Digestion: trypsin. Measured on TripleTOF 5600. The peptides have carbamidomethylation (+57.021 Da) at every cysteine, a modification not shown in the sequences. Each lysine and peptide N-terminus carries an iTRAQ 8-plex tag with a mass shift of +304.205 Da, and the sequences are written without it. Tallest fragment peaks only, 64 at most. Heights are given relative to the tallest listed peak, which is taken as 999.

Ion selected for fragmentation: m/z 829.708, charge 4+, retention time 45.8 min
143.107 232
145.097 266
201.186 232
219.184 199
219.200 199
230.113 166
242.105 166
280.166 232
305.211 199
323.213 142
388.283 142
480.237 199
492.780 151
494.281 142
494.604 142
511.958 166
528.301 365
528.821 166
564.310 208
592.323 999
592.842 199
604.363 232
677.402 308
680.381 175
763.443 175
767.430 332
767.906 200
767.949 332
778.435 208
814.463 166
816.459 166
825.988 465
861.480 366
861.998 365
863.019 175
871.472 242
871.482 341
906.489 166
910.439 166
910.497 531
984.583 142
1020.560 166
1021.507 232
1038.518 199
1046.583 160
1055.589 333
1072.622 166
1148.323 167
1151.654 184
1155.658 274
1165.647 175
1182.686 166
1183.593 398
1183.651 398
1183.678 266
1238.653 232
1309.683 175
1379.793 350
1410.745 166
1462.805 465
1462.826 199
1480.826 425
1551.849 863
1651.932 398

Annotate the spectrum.
680.381 y(3) | 1038.518 y(6) | 1238.653 y(8) | 1309.683 y(9) | 1410.745 y(10) | 564.310 b(2) | 677.402 b(3) | 814.463 b(4) | 871.472 b(5) | 492.780 b(6)^2 | 1055.589 b(7) | 528.301 b(7)^2 | 1183.651 b(8) | 592.323 b(8)^2 | 1379.793 b(10) | 1480.826 b(11) | 1551.849 b(12) | 861.480 b(14)^2 | 1021.507 y(6)-NH3 | 1165.647 b(8)-H2O | 1462.805 b(11)-H2O | 767.430 b(12)-H2O^2 | 1155.658 a(8) | 230.113 int. QT | 305.211 whole tag

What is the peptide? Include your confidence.
MQLHGIAQPVTAVALATASLQTEKDN
Assignment confidence: 0.99
Alternative assignments: n/a

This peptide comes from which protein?
GA binding protein transcription factor subunit alpha (GABPA, A0ABI7YEV6), residues 429 to 454.

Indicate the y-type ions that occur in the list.
y3, y6, y8, y9 and y10.

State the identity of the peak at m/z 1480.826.
It is b(11) at m/z 1480.826: the first 11 residues (MQLHGIAQPVT), charge 1+.

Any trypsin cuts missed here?
Count: 1. Location: after K24.